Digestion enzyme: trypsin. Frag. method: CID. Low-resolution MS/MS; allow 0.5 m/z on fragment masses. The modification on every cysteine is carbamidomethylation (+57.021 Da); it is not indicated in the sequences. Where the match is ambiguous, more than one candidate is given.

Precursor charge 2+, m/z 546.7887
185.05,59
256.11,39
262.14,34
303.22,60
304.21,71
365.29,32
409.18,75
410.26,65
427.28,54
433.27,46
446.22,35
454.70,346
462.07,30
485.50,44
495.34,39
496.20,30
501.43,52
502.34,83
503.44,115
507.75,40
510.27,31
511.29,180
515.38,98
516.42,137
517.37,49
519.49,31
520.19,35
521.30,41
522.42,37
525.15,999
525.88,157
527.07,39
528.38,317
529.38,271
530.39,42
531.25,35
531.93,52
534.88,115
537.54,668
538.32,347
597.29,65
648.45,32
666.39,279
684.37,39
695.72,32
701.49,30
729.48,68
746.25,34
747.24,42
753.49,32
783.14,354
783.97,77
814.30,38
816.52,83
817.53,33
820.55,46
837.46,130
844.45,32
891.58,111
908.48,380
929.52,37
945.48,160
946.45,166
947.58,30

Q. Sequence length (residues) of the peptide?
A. It contains 9 residues.

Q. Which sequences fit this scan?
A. {"ALAK[Carbamyl]EQFDK": 0.90}

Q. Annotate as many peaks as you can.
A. {"256.11": "b3", "262.14": "y2", "409.18": "y3", "427.28": "b4", "454.70": "y7++", "502.34": "y8-H2O++", "511.29": "y8++", "528.38": "a5", "666.39": "y5", "684.37": "b6", "837.46": "y6", "908.48": "y7", "929.52": "b8-NH3", "946.45": "b8", "947.58": "b8 isotope"}

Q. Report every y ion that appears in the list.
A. y2, y3, y5, y6, y7 and y8.

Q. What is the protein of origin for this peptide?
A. Ribose import ATP-binding protein RbsA (rbsA, P36947), residues 118 to 126.

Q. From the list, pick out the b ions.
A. b3, b4, b6 and b8.

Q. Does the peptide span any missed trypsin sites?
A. There are none.